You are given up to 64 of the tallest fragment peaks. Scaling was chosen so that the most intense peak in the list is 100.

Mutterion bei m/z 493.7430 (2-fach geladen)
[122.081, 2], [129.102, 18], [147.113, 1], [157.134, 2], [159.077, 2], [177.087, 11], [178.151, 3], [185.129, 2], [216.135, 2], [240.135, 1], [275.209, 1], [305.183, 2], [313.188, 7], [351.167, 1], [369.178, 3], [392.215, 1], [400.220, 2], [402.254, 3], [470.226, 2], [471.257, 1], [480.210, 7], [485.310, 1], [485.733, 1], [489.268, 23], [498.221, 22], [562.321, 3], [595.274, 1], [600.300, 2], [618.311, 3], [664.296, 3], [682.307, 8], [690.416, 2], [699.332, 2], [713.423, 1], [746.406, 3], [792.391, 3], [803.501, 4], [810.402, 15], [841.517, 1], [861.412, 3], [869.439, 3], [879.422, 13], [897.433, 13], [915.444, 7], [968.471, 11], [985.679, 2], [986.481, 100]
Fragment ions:
ion	m/z
y2-H2O	159.077
y2	177.087
SK internal	216.135
y3	305.183
PSK internal	313.188
b3-H2O	351.167
b3	369.178
y4	392.215
PSKS internal	400.220
a4	470.226
y5-H2O	471.257
b4-H2O	480.210
y5	489.268
b4	498.221
b5	595.274
y6-H2O	600.300
y6	618.311
b6-H2O	664.296
b6	682.307
y7	746.406
b7-H2O	792.391
b7	810.402
a8	869.439
b8-H2O	879.422
b8	897.433
prec	986.481
Assignment: [Gln->pyro-Glu]-QEKEPSKSA 99%
Error: -0.2 ppm
Matched intensity: 78%
Bond coverage: 7 of 8
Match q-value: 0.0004
Taxon: Homo sapiens

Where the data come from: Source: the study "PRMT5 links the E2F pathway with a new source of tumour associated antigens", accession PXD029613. The sample originates from Homo sapiens. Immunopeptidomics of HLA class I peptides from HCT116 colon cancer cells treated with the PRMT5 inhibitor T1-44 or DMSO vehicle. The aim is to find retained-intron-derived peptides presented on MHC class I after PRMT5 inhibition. Sample details: strain: HCT116; material: colon cancer cells. These peptides were analyzed without prior protease digestion. The data come from Orbitrap Fusion Lumos.